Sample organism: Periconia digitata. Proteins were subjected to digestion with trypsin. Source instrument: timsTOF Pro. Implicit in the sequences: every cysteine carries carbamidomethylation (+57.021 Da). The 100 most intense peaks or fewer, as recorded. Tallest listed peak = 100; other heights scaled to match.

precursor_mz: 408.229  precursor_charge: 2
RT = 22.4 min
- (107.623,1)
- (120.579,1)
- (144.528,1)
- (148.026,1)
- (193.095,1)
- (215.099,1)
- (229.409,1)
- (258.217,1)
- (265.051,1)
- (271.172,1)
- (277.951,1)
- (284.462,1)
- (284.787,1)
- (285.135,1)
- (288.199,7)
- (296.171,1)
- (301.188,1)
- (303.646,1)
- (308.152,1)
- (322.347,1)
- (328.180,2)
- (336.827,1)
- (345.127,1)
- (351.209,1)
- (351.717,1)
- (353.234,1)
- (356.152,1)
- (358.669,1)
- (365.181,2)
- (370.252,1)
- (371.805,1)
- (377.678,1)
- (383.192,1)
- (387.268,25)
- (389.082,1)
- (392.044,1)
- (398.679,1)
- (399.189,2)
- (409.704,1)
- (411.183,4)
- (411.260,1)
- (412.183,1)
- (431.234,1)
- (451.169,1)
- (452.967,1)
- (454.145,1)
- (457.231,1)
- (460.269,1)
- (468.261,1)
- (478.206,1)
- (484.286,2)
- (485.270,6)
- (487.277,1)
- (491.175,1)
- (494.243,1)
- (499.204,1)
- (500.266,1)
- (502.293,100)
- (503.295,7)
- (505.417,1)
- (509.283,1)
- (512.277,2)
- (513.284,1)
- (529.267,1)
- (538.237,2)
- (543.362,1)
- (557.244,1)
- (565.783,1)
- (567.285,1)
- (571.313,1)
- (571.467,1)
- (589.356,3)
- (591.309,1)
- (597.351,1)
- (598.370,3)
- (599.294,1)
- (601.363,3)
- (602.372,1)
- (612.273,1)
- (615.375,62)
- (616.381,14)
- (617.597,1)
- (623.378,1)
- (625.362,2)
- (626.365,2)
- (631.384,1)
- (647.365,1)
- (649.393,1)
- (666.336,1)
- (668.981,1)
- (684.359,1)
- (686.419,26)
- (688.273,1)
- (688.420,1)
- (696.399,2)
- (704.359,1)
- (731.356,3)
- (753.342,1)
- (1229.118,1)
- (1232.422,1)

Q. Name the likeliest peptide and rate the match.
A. EALDVLR (very high)

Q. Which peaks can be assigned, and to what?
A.
- 502.293: y(4)
- 615.375: y(5)
- 686.419: y(6)
- 387.268: y(3)
- 616.381: y(5)+i
- 503.295: y(4)+i
- 288.199: y(2)
- 485.270: y(4)-NH3
- 411.183: b(4)-H2O
- 484.286: y(4)-H2O
- 271.172: y(2)-NH3
- 412.183: b(4)-H2O+i
- 215.099: DV internal

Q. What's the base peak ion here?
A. m/z 502.293, ion y(4), the last 4 residues (DVLR), charge 1+.

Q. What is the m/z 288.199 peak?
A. The identity of the m/z 288.199 peak is y(2): the last 2 residues (LR), charge 1+.

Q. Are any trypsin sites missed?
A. None.